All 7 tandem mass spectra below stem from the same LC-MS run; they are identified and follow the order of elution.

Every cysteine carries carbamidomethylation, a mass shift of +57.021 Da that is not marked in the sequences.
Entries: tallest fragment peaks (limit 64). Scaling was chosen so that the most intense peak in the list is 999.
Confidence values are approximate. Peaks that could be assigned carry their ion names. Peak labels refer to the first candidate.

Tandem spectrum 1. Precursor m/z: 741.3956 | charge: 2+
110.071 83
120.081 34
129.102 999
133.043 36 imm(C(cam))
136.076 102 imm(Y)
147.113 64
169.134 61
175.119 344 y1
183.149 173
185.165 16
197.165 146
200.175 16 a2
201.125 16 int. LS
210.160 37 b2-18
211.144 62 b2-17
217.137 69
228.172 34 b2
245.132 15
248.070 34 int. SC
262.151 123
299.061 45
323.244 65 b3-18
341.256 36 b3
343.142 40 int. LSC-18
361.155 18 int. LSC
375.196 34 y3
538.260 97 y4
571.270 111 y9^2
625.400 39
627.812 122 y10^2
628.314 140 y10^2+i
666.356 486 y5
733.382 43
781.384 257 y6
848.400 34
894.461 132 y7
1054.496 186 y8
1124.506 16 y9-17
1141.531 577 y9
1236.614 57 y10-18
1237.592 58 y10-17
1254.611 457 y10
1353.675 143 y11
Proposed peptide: KVLSCIDKYAER
Probability: 99%
Other possibilities: nothing close
Modified residues: only the fixed ones
Molecular formula: C64H108N18O20S
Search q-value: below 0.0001

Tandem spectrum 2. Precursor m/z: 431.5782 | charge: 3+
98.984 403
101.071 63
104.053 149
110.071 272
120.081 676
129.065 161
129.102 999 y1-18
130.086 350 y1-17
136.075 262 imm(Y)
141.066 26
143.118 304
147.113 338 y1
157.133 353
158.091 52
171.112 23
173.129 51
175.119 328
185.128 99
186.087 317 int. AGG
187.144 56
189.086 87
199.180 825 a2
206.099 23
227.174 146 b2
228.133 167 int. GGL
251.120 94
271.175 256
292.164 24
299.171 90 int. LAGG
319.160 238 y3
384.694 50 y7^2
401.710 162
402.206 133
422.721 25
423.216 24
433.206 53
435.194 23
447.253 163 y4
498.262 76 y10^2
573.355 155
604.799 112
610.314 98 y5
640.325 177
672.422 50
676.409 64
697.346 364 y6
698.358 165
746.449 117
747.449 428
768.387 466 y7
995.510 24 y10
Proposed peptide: LLAGGLASYKGDK
Probability: 99%
Other possibilities: nothing close
Modified residues: none
Molecular formula: C58H97N15O18
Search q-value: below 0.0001

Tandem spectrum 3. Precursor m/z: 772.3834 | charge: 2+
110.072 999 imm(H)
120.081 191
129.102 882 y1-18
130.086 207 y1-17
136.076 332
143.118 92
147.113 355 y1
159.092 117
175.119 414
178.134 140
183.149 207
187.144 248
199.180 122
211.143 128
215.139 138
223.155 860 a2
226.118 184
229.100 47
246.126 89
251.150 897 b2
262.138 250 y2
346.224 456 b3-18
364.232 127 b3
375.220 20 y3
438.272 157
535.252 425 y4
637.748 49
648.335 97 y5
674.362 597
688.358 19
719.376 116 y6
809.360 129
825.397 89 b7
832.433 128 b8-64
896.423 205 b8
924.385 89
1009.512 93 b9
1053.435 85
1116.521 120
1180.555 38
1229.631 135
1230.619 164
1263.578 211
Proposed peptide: HLLAM(+15.99)NEAICIDK
Probability: 99%
Other possibilities: nothing close
Modified residues: oxidation on M5
Molecular formula: C65H110N18O21S2
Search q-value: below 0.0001

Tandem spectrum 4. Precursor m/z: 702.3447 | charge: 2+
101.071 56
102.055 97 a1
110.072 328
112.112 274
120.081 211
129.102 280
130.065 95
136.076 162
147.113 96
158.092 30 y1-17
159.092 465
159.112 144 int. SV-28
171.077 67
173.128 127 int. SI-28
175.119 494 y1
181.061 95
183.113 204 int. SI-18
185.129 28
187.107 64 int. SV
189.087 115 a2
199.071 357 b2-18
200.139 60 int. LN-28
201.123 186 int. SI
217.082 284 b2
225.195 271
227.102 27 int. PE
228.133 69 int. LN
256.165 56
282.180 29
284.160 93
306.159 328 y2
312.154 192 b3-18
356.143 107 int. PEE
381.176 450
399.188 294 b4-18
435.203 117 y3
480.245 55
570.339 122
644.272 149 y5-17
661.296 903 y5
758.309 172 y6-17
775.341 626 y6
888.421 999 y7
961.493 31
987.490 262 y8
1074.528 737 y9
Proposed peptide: ESISVLNPEEMR
Probability: 99%
Other possibilities: nothing close
Modified residues: none
Molecular formula: C58H98N16O22S
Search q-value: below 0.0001

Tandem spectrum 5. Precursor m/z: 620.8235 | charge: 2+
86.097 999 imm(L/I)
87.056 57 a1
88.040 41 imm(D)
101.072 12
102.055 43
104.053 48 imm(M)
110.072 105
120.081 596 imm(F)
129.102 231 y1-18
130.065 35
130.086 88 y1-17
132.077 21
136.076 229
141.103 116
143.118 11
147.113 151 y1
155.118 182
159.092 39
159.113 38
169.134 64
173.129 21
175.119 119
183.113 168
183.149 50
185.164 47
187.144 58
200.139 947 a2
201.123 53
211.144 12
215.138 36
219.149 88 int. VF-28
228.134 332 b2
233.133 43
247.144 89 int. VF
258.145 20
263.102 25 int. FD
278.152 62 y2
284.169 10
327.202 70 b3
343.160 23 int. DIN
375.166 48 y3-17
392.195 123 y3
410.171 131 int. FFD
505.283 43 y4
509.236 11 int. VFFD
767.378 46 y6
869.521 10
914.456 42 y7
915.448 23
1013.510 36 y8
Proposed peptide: NIVFFDINMK
Probability: 99%
Other possibilities: nothing close
Modified residues: none
Molecular formula: C58H89N13O15S
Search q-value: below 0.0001

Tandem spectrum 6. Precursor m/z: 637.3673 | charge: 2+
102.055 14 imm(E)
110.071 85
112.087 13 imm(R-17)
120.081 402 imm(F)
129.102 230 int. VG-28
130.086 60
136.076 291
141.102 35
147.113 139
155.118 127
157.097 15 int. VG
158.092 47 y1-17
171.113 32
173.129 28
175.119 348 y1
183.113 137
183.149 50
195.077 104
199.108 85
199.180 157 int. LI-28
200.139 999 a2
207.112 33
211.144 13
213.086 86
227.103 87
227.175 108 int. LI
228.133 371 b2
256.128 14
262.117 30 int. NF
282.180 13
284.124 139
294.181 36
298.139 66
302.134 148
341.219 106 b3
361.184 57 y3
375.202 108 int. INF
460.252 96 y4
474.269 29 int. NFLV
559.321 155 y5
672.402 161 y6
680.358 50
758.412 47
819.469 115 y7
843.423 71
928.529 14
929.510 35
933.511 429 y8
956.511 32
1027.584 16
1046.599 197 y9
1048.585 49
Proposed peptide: NLINFLVVGER
Probability: 99%
Other possibilities: nothing close
Modified residues: none
Molecular formula: C58H96N16O16
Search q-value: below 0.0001

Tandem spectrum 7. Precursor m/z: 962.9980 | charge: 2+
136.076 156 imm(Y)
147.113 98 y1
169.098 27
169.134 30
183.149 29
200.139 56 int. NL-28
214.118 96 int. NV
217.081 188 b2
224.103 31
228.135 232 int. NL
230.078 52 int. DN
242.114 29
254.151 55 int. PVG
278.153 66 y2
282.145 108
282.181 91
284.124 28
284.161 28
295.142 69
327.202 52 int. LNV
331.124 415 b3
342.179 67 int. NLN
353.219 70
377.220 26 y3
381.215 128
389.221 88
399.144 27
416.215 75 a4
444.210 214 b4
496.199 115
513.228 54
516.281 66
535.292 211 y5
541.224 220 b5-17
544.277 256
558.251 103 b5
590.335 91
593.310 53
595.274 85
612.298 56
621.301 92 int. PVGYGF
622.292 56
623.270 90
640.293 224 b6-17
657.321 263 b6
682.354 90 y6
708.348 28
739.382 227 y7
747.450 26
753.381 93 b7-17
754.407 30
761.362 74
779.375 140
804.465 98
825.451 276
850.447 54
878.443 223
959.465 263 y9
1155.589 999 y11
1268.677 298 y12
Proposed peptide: TDNLNVLPVGYGFSAVMK
Probability: 99%
Other possibilities: nothing close
Modified residues: none
Molecular formula: C87H137N21O26S
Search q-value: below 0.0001
From protein: Probable sphingolipid transporter spinster homolog 2 (At5g64500, Q9FLG8)
Protein's organism: Arabidopsis thaliana

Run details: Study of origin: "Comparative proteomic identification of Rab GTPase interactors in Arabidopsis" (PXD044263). Organism of origin: Arabidopsis thaliana. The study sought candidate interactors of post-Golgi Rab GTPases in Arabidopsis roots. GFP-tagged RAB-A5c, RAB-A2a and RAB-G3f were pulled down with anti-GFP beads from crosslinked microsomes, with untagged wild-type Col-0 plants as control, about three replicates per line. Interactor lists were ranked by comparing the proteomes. Conditions of this sample: strain: Col-0; material: roots; treatment: naphthyl acetic acid; dose: 5 µM; time: 3 days after treatment (17 days growth); medium: 0.3x Murashige and Skoog, 1% sucrose, liquid; extract: anti-GFP co-immunoprecipitation of crosslinked microsomes. Digestion was done with trypsin. MS/MS acquired on Q Exactive.